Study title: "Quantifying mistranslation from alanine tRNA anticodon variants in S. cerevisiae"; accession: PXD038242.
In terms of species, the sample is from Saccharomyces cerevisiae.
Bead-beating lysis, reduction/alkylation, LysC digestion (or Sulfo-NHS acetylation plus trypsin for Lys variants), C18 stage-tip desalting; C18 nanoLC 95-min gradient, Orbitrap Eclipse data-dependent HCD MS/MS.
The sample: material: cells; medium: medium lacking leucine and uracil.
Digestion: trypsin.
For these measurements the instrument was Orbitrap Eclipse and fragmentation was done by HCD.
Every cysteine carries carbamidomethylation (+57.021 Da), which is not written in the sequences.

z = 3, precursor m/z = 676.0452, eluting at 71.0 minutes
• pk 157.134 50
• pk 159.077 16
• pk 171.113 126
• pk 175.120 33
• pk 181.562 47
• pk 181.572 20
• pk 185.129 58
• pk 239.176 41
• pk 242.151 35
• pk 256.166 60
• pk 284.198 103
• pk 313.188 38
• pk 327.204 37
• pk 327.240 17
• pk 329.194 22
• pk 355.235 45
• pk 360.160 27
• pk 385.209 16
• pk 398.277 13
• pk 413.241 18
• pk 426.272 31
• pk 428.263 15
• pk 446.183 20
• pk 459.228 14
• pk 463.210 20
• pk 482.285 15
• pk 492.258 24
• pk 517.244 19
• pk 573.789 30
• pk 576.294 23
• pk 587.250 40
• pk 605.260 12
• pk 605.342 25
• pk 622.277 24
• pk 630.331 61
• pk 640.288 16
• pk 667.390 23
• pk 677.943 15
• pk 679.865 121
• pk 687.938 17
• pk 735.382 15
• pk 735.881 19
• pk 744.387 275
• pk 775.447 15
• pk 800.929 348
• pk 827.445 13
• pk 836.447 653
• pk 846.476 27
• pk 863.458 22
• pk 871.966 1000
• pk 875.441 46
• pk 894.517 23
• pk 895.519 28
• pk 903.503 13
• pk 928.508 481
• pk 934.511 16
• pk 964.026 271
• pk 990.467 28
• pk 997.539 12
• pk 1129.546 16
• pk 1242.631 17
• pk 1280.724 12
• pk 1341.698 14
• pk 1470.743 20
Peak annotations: y1 175.120, y3 463.210, y4 576.294, y6 875.441, y7 990.467, y8++ 573.789, y9++ 630.331, y10++ 679.865, y11++ 744.387, y12++ 800.929, y13++ 836.447, y14++ 871.966, y15++ 928.508, y16++ 964.026, b2 171.113, b3 284.198, b4 355.235, b5 426.272, b12 1280.724, y3-NH3 446.183, y8-NH3 1129.546, y9-NH3 1242.631, y10-NH3 1341.698, y11-NH3 1470.743, y11-H2O++ 735.382, y13-H2O++ 827.445, y14-NH3++ 863.458, a4 327.240, a5 398.277, AI-CO internal 157.134, AI internal 185.129, AIA internal 256.166, AIAA internal 327.204, AALE internal 385.209, EK(+42.01)L internal 413.241, y11-H2O++ isotope 735.881
Hits:
1. VAIAALEVIRDEK(+42.01)LCQR | confident
Elemental formula: C87H152N26O27S; Calculated mass: 2025.1041 Da; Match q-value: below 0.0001; Stretches of unproven order: C15-Q16